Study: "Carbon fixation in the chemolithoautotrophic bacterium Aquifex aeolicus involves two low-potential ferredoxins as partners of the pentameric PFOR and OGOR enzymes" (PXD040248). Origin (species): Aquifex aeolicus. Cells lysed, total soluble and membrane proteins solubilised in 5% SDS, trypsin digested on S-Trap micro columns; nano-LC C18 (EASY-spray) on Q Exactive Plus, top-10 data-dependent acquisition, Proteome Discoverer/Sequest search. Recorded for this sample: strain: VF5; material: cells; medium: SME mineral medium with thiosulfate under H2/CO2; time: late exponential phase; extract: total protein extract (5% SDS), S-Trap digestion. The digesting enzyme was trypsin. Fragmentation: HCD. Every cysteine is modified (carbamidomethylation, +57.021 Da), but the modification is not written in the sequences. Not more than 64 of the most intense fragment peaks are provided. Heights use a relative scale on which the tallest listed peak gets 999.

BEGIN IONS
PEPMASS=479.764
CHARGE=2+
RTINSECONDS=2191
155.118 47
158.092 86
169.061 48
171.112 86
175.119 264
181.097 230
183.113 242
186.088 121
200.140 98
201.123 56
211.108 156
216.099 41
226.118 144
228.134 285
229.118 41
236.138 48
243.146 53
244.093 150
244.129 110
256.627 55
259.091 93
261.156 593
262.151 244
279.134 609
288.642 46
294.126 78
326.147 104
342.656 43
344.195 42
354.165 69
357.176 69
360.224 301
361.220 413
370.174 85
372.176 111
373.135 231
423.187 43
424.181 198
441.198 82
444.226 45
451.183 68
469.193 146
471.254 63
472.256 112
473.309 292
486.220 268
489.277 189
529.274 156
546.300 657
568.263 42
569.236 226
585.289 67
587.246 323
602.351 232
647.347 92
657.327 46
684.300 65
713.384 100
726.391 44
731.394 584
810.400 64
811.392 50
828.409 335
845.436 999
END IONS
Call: INEELVNK
Match probability: 0.99
Modified residues: none; Explained intensity: 49%; Bonds covered: 6 of 7; Organism: Aquifex aeolicus; Order not shown by the fragments: N7-K8
Ions assigned:
- a2, 200.140
- b2-NH3, 211.108
- int NE-CO, 216.099
- b2, 228.134
- y2-H2O, 243.146
- int NE, 244.093
- y2-NH3, 244.129
- int EE, 259.091
- y2, 261.156
- int EEL-H2O, 354.165
- b3, 357.176
- y3, 360.224
- int EEL, 372.176
- int NEE, 373.135
- b4-NH3, 469.193
- parent-NH3^2+, 471.254
- y4, 473.309
- b4, 486.220
- y5, 602.351
- y6-H2O, 713.384
- y6, 731.394
- y7-NH3, 828.409
- y7, 845.436